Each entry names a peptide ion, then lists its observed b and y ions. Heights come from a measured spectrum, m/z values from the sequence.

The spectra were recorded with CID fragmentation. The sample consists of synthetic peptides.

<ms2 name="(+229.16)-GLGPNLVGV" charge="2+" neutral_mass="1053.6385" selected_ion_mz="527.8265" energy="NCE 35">
<Mz>175.108 274.176 400.276 457.297 655.377 668.393 781.477 880.545 937.567</Mz>
<ab>13 27 7 80 7 13 100 40 13</ab>
<ann>"y2" "y3" "b2" "b3" "y7" "b5" "b6" "b7" "b8"</ann>
</ms2>

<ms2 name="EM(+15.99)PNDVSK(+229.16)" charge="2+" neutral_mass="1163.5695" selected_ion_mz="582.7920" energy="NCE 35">
<Mz>277.085 374.138 376.276 444.753 463.308 488.181 518.271 562.376 603.208 677.403 702.276 789.308 791.446 888.499</Mz>
<ab>13 1 16 47 100 1 2 23 2 6 13 2 2 40</ab>
<ann>"b2" "b3" "y1" "y6²⁺" "y2" "b4" "y7²⁺" "y3" "b5" "y4" "b6" "b7" "y5" "y6"</ann>
</ms2>

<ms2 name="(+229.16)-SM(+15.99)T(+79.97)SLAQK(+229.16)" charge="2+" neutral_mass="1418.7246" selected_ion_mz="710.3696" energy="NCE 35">
<Mz>317.202 376.276 464.238 504.334 575.371 645.252 688.456 732.284 775.488 845.368 916.405 956.502 1044.463 1103.537</Mz>
<ab>2 19 5 17 29 6 17 1 100 10 10 2 11 2</ab>
<ann>"b1" "y1" "b2" "y2" "y3" "b3" "y4" "b4" "y5" "b5" "b6" "y6" "b7" "y7"</ann>
</ms2>

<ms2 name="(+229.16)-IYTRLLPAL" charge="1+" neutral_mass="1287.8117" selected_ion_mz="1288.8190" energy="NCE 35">
<Mz>506.318 607.365 682.461 763.466 783.509 876.550 946.572 989.635 1086.687 1157.724</Mz>
<ab>26 26 10 90 10 42 19 100 10 68</ab>
<ann>"b2" "b3" "y6" "b4" "y7" "b5" "y8" "b6" "b7" "b8"</ann>
</ms2>

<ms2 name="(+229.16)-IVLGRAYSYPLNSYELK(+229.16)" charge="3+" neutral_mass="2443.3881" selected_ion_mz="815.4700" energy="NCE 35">
<Mz>343.254 376.276 384.768 442.323 489.360 501.819 545.335 548.316 555.407 596.842 612.428 618.402 626.866 675.393 678.374 721.890 731.935 768.529 781.466 788.956 803.422 832.472 839.566 868.498 914.004 916.991 945.502 978.525 982.541 1002.044 1002.630 1035.067 1051.578 1089.662 1095.625 1192.677 1252.725 1355.741 1442.773 1462.862 1576.905</Mz>
<ab>26 71 12 21 65 9 24 6 12 15 29 65 32 65 9 15 38 15 85 100 29 32 6 50 18 9 24 94 47 29 32 35 97 15 15 44 32 9 3 6 3</ab>
<ann>"b1" "y1" "b5²⁺" "b2" "y2" "b7²⁺" "b8²⁺" "y7²⁺" "b3" "y8²⁺" "b4" "y3" "b9²⁺" "b10²⁺" "y9²⁺" "y10²⁺" "b11²⁺" "b5" "y4" "b12²⁺" "y11²⁺" "b13²⁺" "b6" "y5" "b14²⁺" "y13²⁺" "y14²⁺" "b15²⁺" "y6" "y15²⁺" "b7" "b16²⁺" "y16²⁺" "b8" "y7" "y8" "b9" "y9" "y10" "b11" "b12"</ann>
</ms2>

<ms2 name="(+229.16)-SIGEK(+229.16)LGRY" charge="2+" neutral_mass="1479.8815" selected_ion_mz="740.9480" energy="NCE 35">
<Mz>317.202 338.182 395.204 430.286 433.276 487.308 508.288 526.309 543.850 572.361 582.851 616.350 650.411 865.546 973.608 994.588 1051.610 1086.692 1143.714 1164.694</Mz>
<ab>14 1 5 9 10 11 6 4 6 6 6 28 100 32 7 3 21 6 5 14</ab>
<ann>"b1" "y2" "y3" "b2" "y5²⁺" "b3" "y4" "y7²⁺" "b6²⁺" "b7²⁺" "y8²⁺" "b4" "b8²⁺" "y5" "b5" "y6" "y7" "b6" "b7" "y8"</ann>
</ms2>

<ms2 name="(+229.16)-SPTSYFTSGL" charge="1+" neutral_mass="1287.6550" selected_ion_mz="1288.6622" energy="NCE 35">
<Mz>515.303 524.271 602.335 687.335 765.398 774.367 912.466 972.467 1013.514 1100.546 1157.568</Mz>
<ab>11 2 28 1 76 2 100 49 88 71 70</ab>
<ann>"b3" "y5" "b4" "y6" "b5" "y7" "b6" "y9" "b7" "b8" "b9"</ann>
</ms2>

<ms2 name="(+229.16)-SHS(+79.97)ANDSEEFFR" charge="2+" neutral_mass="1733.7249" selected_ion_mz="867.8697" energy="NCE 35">
<Mz>317.202 322.187 407.690 454.261 461.187 469.256 504.703 522.225 569.224 598.298 621.260 633.745 641.243 692.297 707.280 709.772 727.341 780.814 806.340 814.373 921.367 929.400 1008.398 1043.443 1114.480 1137.441 1266.484 1281.478 1413.552 1418.537 1560.620</Mz>
<ab>5 1 1 7 2 8 3 3 4 19 5 3 14 1 7 4 20 9 19 100 28 6 2 8 34 4 8 5 2 3 7</ab>
<ann>"b1" "y2" "y6²⁺" "b2" "b6²⁺" "y3" "b7²⁺" "y8²⁺" "b8²⁺" "y4" "b3" "b9²⁺" "y10²⁺" "b4" "b10²⁺" "y11²⁺" "y5" "b11²⁺" "b5" "y6" "b6" "y7" "b7" "y8" "y9" "b8" "b9" "y10" "b10" "y11" "b11"</ann>
</ms2>

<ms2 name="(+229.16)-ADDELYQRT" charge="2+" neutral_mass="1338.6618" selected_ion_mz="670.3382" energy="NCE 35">
<Mz>276.167 301.207 404.225 405.211 416.234 520.238 531.261 567.289 610.809 660.304 680.373 773.388 809.415 924.442 936.451 1039.469 1064.510</Mz>
<ab>1 7 4 1 45 2 100 10 69 36 25 41 89 39 27 10 16</ab>
<ann>"y2" "b1" "y3" "y6²⁺" "b2" "y8²⁺" "b3" "y4" "b8²⁺" "b4" "y5" "b5" "y6" "y7" "b6" "y8" "b7"</ann>
</ms2>

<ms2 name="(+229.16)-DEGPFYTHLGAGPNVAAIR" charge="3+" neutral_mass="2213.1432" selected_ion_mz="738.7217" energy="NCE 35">
<Mz>345.197 359.240 430.277 463.264 474.240 529.346 531.261 588.336 628.314 638.860 643.389 645.322 673.833 709.351 720.391 775.382 786.388 797.463 843.410 868.500 870.963 892.944 925.521 928.462 935.484 938.446 963.981 1020.523 1038.605 1039.493 1175.664 1176.552</Mz>
<ab>3 1 3 1 4 1 3 52 1 5 3 49 40 42 9 13 1 35 4 16 4 3 100 6 3 14 5 12 31 45 4 5</ab>
<ann>"b1" "y3" "y4" "y10²⁺" "b2" "y5" "b3" "y12²⁺" "b4" "y13²⁺" "y6" "b9²⁺" "b10²⁺" "b11²⁺" "y14²⁺" "b5" "b13²⁺" "y8" "b14²⁺" "y9" "y17²⁺" "b15²⁺" "y10" "b16²⁺" "y18²⁺" "b6" "b17²⁺" "b18²⁺" "y11" "b7" "y12" "b8"</ann>
</ms2>

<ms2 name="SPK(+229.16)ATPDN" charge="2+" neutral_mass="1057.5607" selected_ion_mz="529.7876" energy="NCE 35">
<Mz>185.092 248.088 345.140 357.721 406.247 446.188 463.761 486.272 517.225 542.350 613.387 714.435</Mz>
<ab>2 2 71 3 2 6 14 6 3 6 8 100</ab>
<ann>"b2" "y2" "y3" "b5²⁺" "b6²⁺" "y4" "b7²⁺" "y7²⁺" "y5" "b3" "b4" "b5"</ann>
</ms2>

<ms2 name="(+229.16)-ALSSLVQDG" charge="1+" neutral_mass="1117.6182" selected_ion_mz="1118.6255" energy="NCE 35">
<Mz>414.291 501.323 588.355 701.440 705.341 800.508 818.425 928.567 1043.593</Mz>
<ab>27 30 51 97 5 100 27 32 30</ab>
<ann>"b2" "b3" "b4" "b5" "y7" "b6" "y8" "b7" "b8"</ann>
</ms2>

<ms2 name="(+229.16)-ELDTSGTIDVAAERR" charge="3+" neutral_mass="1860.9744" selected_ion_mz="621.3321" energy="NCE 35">
<Mz>175.119 230.635 266.154 301.672 331.220 351.206 359.213 408.720 460.263 465.262 472.297 515.786 531.300 544.296 587.324 587.812 602.337 638.336 688.371 695.850 701.405 752.392 775.404 816.432 832.425 844.439 929.516 933.473 1046.557 1161.584 1260.652 1331.689 1402.726 1531.769</Mz>
<ab>2 4 2 5 19 99 10 4 2 3 8 10 7 6 69 20 11 100 11 7 16 22 14 9 14 68 1 17 4 41 3 2 1 10</ab>
<ann>"y1" "y3²⁺" "y4²⁺" "y5²⁺" "y2" "y6²⁺" "b1" "y7²⁺" "y3" "y8²⁺" "b2" "y9²⁺" "y4" "y10²⁺" "b3" "y11²⁺" "y5" "y12²⁺" "b4" "y13²⁺" "y6" "y14²⁺" "b5" "y7" "b6" "b14²⁺" "y8" "b7" "b8" "b9" "b10" "b11" "b12" "b13"</ann>
</ms2>